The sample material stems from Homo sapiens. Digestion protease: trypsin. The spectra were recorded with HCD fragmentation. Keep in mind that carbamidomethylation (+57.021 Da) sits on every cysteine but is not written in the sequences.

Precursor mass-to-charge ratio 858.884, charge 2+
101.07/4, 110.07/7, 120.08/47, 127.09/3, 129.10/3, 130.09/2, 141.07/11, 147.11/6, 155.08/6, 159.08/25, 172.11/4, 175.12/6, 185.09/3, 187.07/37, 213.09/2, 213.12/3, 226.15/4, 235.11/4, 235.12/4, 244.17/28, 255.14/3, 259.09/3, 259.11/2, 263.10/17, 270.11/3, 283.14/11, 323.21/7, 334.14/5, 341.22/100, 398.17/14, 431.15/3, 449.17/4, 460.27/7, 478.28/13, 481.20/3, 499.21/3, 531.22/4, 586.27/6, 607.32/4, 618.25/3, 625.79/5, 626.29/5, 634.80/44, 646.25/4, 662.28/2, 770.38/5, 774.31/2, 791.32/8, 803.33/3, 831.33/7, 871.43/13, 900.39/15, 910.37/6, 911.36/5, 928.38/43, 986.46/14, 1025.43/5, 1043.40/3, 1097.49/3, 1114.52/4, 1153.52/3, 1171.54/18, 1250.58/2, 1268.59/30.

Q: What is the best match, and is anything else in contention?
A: GEFDPGQDTYQ[Deamidated]HPPK
Est. probability: 0.99

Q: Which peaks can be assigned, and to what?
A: 147.11 y1; 244.17 y2; 341.22 y3; 478.28 y4; 607.32 y5; 770.38 y6; 871.43 y7; 986.46 y8; 1114.52 y9; 1171.54 y10; 586.27 y10++; 1268.59 y11; 634.80 y11++; 187.07 b2; 334.14 b3; 449.17 b4; 129.10 y1-H2O; 130.09 y1-NH3; 226.15 y2-H2O; 323.21 y3-H2O; 460.27 y4-H2O; 1097.49 y9-NH3; 1153.52 y10-H2O; 1250.58 y11-H2O; 625.79 y11-H2O++; 626.29 y11-NH3++; 431.15 b4-H2O; 159.08 a2; 127.09 int(PG-CO); 155.08 int(PG); 185.09 int(DP-CO); 213.09 int(DP); 235.11 int(FD-CO); 235.12 int(HP); 263.10 int(FD); 270.11 int(DPG); 283.14 int(PGQ); 398.17 int(DPGQ); 499.21 int(PGQDT); 531.22 int(TYQ[Deamidated]H); 662.28 int(PGQDTY); 101.07 imm(Q); 110.07 imm(H); 120.08 imm(F)

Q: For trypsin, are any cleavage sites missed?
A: Zero.

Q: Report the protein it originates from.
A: Aconitate hydratase, mitochondrial (ACO2, Q99798), residues 535 to 549.

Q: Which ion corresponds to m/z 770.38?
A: The peak at m/z 770.38 belongs to y6, i.e. the last 6 residues (YQHPPK), charge 1+.

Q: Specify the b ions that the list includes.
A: b2, b3 and b4.